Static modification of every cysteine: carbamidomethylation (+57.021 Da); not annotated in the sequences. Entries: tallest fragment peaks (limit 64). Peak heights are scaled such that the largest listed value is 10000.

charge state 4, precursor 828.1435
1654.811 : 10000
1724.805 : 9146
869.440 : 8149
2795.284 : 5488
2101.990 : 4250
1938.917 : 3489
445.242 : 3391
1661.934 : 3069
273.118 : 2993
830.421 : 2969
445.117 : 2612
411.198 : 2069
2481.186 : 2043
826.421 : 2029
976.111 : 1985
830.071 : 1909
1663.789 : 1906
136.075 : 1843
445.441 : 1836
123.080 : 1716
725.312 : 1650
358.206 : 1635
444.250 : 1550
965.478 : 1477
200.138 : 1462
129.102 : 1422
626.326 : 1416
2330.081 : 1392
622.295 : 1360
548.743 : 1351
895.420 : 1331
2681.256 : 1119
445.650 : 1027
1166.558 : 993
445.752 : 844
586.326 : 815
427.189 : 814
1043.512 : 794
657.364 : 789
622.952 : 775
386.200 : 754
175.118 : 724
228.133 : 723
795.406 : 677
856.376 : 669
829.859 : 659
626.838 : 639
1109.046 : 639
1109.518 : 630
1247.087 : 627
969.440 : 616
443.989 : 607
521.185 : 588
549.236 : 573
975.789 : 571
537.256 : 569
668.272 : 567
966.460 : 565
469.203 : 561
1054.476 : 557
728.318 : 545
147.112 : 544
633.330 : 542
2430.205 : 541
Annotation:
- 175.118: y1 +R
- 586.326: y5
- 657.364: y6 +A
- 869.440: y8 +PD
- 1724.805: y16
- 1938.917: y18 +TI
- 2101.990: y19 +Y
- 2330.081: y21 +DL
- 1247.087: y22^2+ +Y
- 2681.256: y24 +ST
- 2795.284: y25 +N
- 273.118: b3 +ASN
- 386.200: b4 +L
- 965.478: y9-H2O
- 966.460: y9-NH3
- 358.206: a4
- 427.189: internal SQNP
- 136.075: Imm-Y
Peptide candidates:
* ASNLENSTYDLYTIPKDADSQNPDAPEGKR: very likely
Mods: none; Elemental formula: C140H217N39O54; Precursor error: +0.5 ppm; Backbone bonds with an ion: 13 of 29; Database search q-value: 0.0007; Precursor neutral mass: 3308.545 Da; Residues whose order the peaks leave open: A1-N3, S7-T8, D10-L11, T13-I14, P15-N22, P23-D24, P26-K29

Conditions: Species in the dataset: Homo sapiens and Mus musculus. Sample conditions: method: HCD, Orbitrap MS/MS peak list (MaxQuant). Protease: trypsin. Peaks come from MaxQuant's processed lists, in which most multiply charged fragments are given as 1+.